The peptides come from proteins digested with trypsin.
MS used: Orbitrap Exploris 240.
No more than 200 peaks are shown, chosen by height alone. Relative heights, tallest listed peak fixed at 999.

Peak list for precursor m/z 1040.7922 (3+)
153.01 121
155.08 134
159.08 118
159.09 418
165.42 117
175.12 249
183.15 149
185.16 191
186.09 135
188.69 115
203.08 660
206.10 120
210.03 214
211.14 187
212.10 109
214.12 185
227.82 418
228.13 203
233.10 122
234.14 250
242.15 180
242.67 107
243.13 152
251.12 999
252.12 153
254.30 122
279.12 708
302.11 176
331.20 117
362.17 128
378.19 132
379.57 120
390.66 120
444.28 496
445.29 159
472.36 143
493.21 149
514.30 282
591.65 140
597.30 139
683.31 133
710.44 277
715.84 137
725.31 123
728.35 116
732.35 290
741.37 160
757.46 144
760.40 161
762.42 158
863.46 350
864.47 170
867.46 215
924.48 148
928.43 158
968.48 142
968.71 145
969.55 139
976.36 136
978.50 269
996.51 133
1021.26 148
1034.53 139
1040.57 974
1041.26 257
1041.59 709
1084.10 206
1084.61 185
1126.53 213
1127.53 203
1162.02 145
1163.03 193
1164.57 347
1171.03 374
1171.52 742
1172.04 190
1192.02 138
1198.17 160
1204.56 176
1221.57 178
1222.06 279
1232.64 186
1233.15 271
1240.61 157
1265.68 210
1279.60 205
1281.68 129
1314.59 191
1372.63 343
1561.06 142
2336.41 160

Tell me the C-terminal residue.
Arginine (R).

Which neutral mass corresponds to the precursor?
It is 3119.355 Da, since (m/z − 1.00728) × 3 gives that value.

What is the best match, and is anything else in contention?
MFVDWTPYLGHDYTDDWDTTFPIER - near certain

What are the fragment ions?
m/z 175.12: y1 +R
m/z 514.30: y4 +PIE
m/z 762.42: y6 +TF
m/z 863.46: y7 +T
m/z 978.50: y8 +D
m/z 1164.57: y9 +W
m/z 1279.60: y10 +D
m/z 1171.03: y19++
m/z 1221.57: y20++ +T
m/z 1314.59: y21++ +W
m/z 279.12: b2 +MF
m/z 378.19: b3 +V
m/z 493.21: b4 +D
m/z 1162.02: y19-H2O++
m/z 251.12: a2
m/z 159.09: immonium W
m/z 252.12: a2 M+1
m/z 864.47: y7 M+1
m/z 1171.52: y19++ M+1

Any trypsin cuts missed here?
Zero missed sites.